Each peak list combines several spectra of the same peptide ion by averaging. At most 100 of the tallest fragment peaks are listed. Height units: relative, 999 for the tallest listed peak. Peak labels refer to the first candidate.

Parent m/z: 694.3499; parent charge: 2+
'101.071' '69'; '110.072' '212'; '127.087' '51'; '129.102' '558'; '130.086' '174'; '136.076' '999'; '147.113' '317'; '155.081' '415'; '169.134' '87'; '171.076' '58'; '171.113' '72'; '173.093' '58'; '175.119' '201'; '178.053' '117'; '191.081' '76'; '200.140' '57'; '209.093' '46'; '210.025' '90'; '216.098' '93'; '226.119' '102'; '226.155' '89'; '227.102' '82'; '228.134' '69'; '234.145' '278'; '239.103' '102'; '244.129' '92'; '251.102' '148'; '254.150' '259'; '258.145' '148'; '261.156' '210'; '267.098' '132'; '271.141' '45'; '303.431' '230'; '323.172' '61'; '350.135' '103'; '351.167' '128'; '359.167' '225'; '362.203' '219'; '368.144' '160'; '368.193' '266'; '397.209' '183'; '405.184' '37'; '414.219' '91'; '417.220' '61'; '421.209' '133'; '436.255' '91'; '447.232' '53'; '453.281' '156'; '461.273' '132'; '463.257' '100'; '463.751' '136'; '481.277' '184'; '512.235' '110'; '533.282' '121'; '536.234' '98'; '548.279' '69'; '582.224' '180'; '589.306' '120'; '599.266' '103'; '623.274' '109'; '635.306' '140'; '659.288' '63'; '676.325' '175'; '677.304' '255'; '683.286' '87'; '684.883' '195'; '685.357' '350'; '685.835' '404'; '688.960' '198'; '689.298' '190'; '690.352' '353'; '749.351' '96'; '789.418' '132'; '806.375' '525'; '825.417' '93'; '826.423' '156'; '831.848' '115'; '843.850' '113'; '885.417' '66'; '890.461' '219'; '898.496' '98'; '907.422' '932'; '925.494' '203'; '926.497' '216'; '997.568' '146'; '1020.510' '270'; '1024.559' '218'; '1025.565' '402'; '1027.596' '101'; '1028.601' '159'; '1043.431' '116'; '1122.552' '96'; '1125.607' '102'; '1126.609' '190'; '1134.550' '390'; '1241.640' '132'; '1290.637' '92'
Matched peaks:
| m/z | ion |
|---|---|
| 907.422 | y9 |
| 806.375 | y8 |
| 155.081 | b2 |
| 685.835 | prec-NH3(2+) |
| 1134.550 | y11 |
| 1020.510 | y10 |
| 368.193 | b4 |
| 254.150 | b3 |
| 175.119 | y1 |
| 481.277 | b5 |
| 453.281 | a5 |
| 635.306 | y6 |
| 351.167 | b4-NH3 |
| 749.351 | y7 |
| 1290.637 | y13 |
| 226.155 | a3 |
| 101.071 | immonium Q |
| 548.279 | y5 |
| 447.232 | y4 |
| 127.087 | a2 |
| 271.141 | internal-GVN |
Top hit: PGVNLTGNSTSGQR - very strong
Theoretical neutral mass: 1386.6852 Da
Bond coverage: 11 of 13
Source protein: Ferrienterobactin receptor (fepA, P05825)

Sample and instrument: The sample under study is from Escherichia coli. Fragmentation was done with HCD.